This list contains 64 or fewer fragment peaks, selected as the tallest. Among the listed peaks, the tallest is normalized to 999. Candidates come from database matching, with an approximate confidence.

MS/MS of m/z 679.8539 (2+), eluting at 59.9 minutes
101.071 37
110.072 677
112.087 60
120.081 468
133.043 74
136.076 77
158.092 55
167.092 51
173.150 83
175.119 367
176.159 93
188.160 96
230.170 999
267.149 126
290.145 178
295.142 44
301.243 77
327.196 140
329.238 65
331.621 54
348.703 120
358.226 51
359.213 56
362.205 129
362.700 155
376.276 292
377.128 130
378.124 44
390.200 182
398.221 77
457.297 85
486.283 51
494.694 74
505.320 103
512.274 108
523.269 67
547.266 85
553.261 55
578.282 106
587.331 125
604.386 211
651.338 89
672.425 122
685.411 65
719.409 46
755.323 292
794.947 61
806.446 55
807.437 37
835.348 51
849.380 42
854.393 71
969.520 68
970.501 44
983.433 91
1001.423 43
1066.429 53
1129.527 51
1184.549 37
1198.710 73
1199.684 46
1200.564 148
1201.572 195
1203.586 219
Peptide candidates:
- (+229.16)-C(+57.02)YSDVEK(+229.16) 99%
Mods: a TMT 6/10/11-plex tag on the N-terminus, carbamidomethylation on C1 and a TMT 6/10/11-plex tag on K7; Chemical formula: C53[13C]8H97N11[15N]2O19S; Error: -1.5 ppm; From protein: Hemopexin (HPX, A0A8C0T7L3); Termini: one end was not made by the enzyme; Order not shown by the fragments: none
Interpreted peaks: {"230.170": "whole tag", "755.323": "b(4)+", "376.276": "y(1)+", "604.386": "y(3)+", "390.200": "b(1)+", "362.205": "a(1)+", "505.320": "y(2)+", "983.433": "b(6)+", "136.076": "imm Y", "133.043": "imm C(cam)", "854.393": "b(5)+", "806.446": "y(5)+", "553.261": "b(2)+", "719.409": "y(4)+"}

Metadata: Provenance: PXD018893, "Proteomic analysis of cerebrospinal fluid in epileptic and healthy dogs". The sample analysed here came from Canis lupus familiaris. Conditions of this sample: material: cerebrospinal fluid. For digestion, trypsin was used. Measurements were performed with Q Exactive Plus as the instrument.